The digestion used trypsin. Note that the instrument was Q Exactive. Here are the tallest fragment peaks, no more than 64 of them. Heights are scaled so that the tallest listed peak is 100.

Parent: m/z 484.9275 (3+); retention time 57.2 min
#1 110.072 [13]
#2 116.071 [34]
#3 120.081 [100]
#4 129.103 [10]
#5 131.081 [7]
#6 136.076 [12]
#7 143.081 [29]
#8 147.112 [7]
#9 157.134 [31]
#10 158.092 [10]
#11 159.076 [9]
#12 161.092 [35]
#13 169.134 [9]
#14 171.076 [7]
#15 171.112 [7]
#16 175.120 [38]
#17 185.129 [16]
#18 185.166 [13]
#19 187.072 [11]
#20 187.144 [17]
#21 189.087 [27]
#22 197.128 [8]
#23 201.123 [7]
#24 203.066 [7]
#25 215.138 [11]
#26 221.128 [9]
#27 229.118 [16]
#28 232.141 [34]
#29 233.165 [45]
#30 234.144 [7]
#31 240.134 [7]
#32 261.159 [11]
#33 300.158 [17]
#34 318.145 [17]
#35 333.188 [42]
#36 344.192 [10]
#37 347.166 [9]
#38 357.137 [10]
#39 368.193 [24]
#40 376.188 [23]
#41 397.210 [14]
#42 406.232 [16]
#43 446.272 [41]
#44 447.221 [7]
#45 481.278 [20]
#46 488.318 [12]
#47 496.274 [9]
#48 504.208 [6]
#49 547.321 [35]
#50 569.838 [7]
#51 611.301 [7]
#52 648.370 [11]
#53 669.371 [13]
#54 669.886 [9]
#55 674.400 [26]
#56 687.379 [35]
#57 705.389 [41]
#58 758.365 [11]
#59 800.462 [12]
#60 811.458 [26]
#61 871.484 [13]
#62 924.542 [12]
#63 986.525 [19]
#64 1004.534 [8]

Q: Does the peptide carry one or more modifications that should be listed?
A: Negative.

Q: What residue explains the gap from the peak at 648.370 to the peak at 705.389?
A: The step is 57.019; glycine (G) has residue mass 57.021 and matches it.

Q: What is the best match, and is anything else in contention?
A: STFIDALGTTLTGR
Probability: 99%

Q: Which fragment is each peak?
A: 120.081 F immonium | 131.081 internal GT-CO | 157.134 internal AL-CO | 158.092 y1-NH3 | 159.076 internal GT | 161.092 a2 | 171.076 b2-H2O | 171.112 internal LG | 175.120 y1 | 185.129 internal AL | 187.072 internal DA | 187.144 internal TL-CO | 189.087 b2 | 197.128 internal TL-H2O | 201.123 internal ID-CO | 215.138 internal TL | 229.118 internal ID | 232.141 y2 | 233.165 internal FI-CO | 261.159 internal FI | 318.145 b3-H2O | 333.188 y3 | 344.192 y7-H2O²⁺ | 376.188 internal FID | 446.272 y4 | 447.221 internal FIDA | 547.321 y5 | 648.370 y6 | 687.379 y7-H2O | 705.389 y7 | 800.462 y8-H2O | 986.525 y10-H2O | 1004.534 y10

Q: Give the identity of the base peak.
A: You are looking at F immonium at m/z 120.081, which corresponds to the immonium ion of phenylalanine.

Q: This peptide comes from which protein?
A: ATPase/kinase associated with arginine transport (argK, Q0RFZ9), residues 68 to 81.